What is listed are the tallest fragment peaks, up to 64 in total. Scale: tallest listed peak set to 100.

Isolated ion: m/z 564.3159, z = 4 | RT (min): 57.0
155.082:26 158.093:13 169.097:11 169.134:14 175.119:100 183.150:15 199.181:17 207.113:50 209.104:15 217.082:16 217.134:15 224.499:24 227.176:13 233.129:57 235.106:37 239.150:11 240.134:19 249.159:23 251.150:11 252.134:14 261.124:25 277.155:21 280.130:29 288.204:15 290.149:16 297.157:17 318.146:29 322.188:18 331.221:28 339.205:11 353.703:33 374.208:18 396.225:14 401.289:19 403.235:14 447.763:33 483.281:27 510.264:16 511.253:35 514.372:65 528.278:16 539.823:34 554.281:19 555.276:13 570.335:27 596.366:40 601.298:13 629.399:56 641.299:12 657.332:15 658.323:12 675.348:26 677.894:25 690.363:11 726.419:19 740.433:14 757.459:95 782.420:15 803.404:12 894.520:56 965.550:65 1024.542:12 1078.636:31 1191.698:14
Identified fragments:
- y1, 175.119
- y6, 757.459
- y8, 965.550
- y4, 514.372
- internal PY-28, 233.129
- y7, 894.520
- y5, 629.399
- y10^2, 596.366
- b4-17, 511.253
- y9^2, 539.823
- y7^2, 447.763
- y9, 1078.636
- internal GPY, 318.146
- y8^2, 483.281
- internal GP, 155.082
- b5, 675.348
- y11^2, 677.894
- internal PY, 261.124
- internal YL-28, 249.159
- internal YL, 277.155
- b2-17, 240.134
- y12^2, 726.419
- y3, 401.289
- internal PYL, 374.208
- internal LAH, 322.188
- internal LL-28, 199.181
- b4-18, 510.264
- b4, 528.278
- internal AH, 209.104
- y2, 288.204
- b5-18, 657.332
- y6-17, 740.433
- internal LL, 227.176
- y1-17, 158.093
- b5-17, 658.323
- b7, 803.404
- b2-18, 239.150
- b3-17, 339.205
Peptide: QKVD[Carbamidomethyl]FAGPYLLAHQDLLIR [30%]; or [Carbamidomethyl]-QKVDFAGPYLLAHQDLLIR [20%]; or QK[Carbamidomethyl]VDFAGPYLLAHQDLLIR [15%]; or something unlisted [35%]
The peaks do not settle the modification site.

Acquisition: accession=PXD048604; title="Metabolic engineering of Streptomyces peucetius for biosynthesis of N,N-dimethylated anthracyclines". This sample is of Streptomyces peucetius subsp. caesius origin. Proteins were proteolysed with trypsin. Tandem mass spectra were obtained on Q Exactive HF by means of HCD fragmentation.